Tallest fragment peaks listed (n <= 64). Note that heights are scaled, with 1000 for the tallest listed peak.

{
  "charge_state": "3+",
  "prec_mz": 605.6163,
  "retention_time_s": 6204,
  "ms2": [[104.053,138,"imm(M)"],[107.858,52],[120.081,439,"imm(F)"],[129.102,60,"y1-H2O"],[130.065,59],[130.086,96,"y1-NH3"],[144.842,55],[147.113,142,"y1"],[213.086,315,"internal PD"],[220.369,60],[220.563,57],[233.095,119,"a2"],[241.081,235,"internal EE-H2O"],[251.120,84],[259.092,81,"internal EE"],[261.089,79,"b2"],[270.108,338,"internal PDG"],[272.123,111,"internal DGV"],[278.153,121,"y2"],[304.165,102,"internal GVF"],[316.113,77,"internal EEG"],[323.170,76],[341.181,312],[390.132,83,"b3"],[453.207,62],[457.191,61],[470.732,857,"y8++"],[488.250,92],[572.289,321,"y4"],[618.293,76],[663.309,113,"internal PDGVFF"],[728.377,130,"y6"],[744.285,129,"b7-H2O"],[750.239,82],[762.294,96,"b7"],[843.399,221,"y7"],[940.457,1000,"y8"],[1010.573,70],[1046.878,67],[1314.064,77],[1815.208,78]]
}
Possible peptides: {"MEEEGSVIPDGVFFMK": "near certain"}
Molecular formula: C81H123N17O26S2 | Calculated monoisotopic mass: 1813.8267 Da | Matched intensity: 79% | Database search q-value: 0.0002 | From protein: Ubiquitin carboxyl-terminal hydrolase (Bm13846, A0A0H5S0S1)

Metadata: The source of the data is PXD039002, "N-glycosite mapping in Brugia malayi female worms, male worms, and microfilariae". Material from Brugia malayi was analysed. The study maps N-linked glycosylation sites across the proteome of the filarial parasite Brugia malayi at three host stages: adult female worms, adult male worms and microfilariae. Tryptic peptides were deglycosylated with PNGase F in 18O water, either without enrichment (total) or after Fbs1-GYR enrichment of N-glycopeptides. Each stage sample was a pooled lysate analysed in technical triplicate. Conditions of this sample: material: whole worms; time: adult female; treatment: PNGase F deglycosylation in 18O water; extract: total tryptic peptides (no enrichment). Digestion of the proteins employed trypsin. The instrument in this experiment was Q Exactive; ions were fragmented by HCD.